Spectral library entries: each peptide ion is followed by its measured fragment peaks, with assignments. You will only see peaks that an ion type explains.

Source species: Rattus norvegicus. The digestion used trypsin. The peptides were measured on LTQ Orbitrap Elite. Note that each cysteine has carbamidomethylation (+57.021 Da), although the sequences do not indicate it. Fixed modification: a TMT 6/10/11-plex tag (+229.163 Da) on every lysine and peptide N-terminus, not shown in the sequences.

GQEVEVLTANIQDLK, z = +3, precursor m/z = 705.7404
102.055[122] imm(E)
173.092[93] int. TA
230.170[999] cleaved tag
287.135[131] int. TAN
376.276[581] y1
489.360[350] y2
544.292[256] b3
604.386[414] y3
643.360[279] b4
732.444[490] y4
772.404[948] b5
871.471[544] b6
984.557[177] b7
Match confidence: almost certain

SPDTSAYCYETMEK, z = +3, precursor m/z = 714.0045
133.043[192] imm(C(cam))
136.076[999] imm(Y)
230.170[596] cleaved tag
296.106[136] int. YC-CO
317.202[124] b1
324.102[90] int. YC
376.276[442] y1
505.319[451] y2
529.283[134] b3
630.329[92] b4
636.358[205] y3
699.350[156] b5-H2O
717.361[229] b5
737.407[321] y4
760.402[122] a6
788.399[553] b6
848.441[73] y5-H2O
866.450[120] y5
923.468[98] a7
951.462[246] b7
1029.514[82] y6
1111.494[129] b8
Match confidence: almost certain

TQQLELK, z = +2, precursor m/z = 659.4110
230.170[999] cleaved tag
303.223[82] a1
331.218[135] b1
376.275[318] y1
459.276[88] b2
489.360[157] y2
587.334[112] b3
618.402[100] y3
650.900[59] precursor-NH3^2+
700.419[75] b4
731.487[89] y4
829.462[151] b5
942.547[80] b6
987.609[54] y6
Match confidence: almost certain